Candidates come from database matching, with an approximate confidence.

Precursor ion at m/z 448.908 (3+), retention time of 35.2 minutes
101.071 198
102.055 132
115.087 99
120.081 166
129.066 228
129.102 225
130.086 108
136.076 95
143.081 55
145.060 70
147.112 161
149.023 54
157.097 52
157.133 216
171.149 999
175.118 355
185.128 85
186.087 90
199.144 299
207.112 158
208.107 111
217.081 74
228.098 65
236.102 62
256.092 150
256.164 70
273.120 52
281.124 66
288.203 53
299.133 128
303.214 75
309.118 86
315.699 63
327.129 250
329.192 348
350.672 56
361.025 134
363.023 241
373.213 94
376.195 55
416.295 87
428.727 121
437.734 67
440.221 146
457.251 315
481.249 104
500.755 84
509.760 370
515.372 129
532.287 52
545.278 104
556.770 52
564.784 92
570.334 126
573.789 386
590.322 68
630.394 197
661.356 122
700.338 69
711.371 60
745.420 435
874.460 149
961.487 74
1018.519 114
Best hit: VVGAGSEN[Deamidated]DVLKR [almost certain, 99%]
PTMs: deamidation on N8
Monoisotopic mass: 1343.7045 Da
Share of listed intensity explained: 57%
Backbone bonds with an ion: 10 of 12
Identified fragments: internal-GA-CO = 101.07, immonium E = 102.06, internal-GA = 129.07, internal-VG-CO = 129.10, internal-GS = 145.06, internal-VG = 157.10, a(2) = 171.15, y(1) = 175.12, internal-GAG = 186.09, b(2) = 199.14, internal-SE = 217.08, b(3) = 256.16, internal-GAGS = 273.12, y(2) = 303.21, y(5) 2+ = 315.70, y(6) 2+ = 373.21, y(3) = 416.30, y(7)-H2O 2+ = 428.73, y(7) 2+ = 437.73, y(8) 2+ = 481.25, y(9)-H2O 2+ = 500.76, y(9) 2+ = 509.76, y(10) 2+ = 545.28, y(11)-H2O 2+ = 564.78, y(11) 2+ = 573.79, y(5) = 630.39, y(6) = 745.42, y(7) = 874.46, y(8) = 961.49, y(9) = 1018.52

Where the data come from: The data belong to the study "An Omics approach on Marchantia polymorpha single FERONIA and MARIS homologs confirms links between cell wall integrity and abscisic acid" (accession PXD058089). Material from Marchantia polymorpha was analysed. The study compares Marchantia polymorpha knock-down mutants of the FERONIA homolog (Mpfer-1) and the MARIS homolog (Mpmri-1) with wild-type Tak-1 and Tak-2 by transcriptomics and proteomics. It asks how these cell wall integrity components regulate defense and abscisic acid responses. Experimental condition: run type: fraction series; material: thallus with rhizoids; pooled conditions: Tak-1, Tak-2, Mpfer-1, Mpmri-1; extract: strong cation exchange fractionation; fraction: SCX fraction 6. Digestion enzyme: trypsin. Spectra were recorded on Q Exactive Plus using HCD fragmentation.